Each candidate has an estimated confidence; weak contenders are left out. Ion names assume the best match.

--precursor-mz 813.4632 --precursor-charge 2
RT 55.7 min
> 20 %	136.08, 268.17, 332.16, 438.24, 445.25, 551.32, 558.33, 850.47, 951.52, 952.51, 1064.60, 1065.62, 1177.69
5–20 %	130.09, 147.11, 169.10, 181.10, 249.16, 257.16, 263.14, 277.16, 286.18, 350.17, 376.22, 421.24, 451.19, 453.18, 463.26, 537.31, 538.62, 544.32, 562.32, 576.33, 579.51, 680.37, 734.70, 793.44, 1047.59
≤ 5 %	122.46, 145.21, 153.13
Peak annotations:
130.09 → y1-NH3
136.08 → immonium Y
147.11 → y1
169.10 → b2-H2O
249.16 → int. YL-CO
257.16 → y2-H2O
263.14 → int. VY
268.17 → b3-H2O
277.16 → int. YL
286.18 → b3
332.16 → int. SVY-H2O
350.17 → int. SVY
376.22 → int. VYL
438.24 → y3
463.26 → int. SVYL
544.32 → b5-H2O
551.32 → y4
562.32 → b5
680.37 → y5
793.44 → y6
850.47 → y7
951.52 → y8
1047.59 → y9-NH3
1064.60 → y9
1177.69 → y10
Potential peptides: {"VSVYLLTGLELYQK": "firm"}
PTMs: none
Precursor mass error: +2.6 ppm
Share of listed intensity explained: 71%
Neutral mass: 1624.912 Da

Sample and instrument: Taxon: Homo sapiens. Proteolysis was carried out with trypsin. Fragmentation type: HCD.